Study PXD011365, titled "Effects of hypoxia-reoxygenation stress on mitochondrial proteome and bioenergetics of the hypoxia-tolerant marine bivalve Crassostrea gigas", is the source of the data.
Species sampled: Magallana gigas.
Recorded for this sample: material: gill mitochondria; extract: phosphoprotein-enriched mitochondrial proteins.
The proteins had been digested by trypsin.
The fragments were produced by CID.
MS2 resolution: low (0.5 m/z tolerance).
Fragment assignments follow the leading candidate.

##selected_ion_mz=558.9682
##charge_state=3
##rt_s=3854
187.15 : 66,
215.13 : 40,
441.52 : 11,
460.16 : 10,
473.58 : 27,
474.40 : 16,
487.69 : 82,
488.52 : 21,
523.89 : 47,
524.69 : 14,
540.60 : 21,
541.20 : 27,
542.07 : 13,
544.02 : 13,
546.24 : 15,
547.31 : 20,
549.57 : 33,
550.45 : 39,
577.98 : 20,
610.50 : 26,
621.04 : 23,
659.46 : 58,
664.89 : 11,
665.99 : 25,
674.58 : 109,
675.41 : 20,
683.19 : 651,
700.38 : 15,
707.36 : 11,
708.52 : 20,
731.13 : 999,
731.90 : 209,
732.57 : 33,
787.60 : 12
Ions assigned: 610.50 is y11^2; 674.58 is y12^2; 731.13 is y13^2; 487.69 is y13^3; 215.13 is b2; 187.15 is a2
Proposed peptide: TIIQEQDKGLDSLSK
Reliability: very high, 99%
Lower-ranked matches: n/a
PTMs: none | Elemental formula: C71H123N19O27 | Monoisotopic mass: 1673.8836 Da | Mass error: -0.5 ppm | Matched intensity: 48% | Bonds covered: 3 of 14 | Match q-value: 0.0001 | Measured neutral mass: 1673.883 Da | Residues the ladder does not order: T1-I2, E5-K15